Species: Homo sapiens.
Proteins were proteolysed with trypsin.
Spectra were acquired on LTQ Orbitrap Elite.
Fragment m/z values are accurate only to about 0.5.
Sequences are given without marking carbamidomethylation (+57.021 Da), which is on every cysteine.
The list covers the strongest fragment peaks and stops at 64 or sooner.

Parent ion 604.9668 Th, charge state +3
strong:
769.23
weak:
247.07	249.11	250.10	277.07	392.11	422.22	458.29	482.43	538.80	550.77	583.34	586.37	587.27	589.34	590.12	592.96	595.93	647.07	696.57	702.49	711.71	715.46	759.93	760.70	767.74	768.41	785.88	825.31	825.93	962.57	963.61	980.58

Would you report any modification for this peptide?
Yes, it has a heavy SILAC label on R15.

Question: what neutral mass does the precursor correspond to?
First m/z − 1.00728, then × 3: 1811.879 Da.

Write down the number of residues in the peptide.
A total of 15 residues.

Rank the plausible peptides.
YLDEDTIYHLQPSGR(+6)
Chance of being right: 99%

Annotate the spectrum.
769.23: y(13) 2+ | 711.71: y(12) 2+ | 647.07: y(11) 2+ | 249.11: a(2) | 277.07: b(2) | 589.34: y(10) 2+ | 482.43: y(8) 2+ | 422.22: y(4) | 392.11: b(3) | 759.93: y(13)-H2O 2+

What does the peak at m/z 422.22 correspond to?
It is y(4) at m/z 422.22: the last 4 residues (PSGR), charge 1+.

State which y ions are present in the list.
y4, y8, y10, y11, y12 and y13.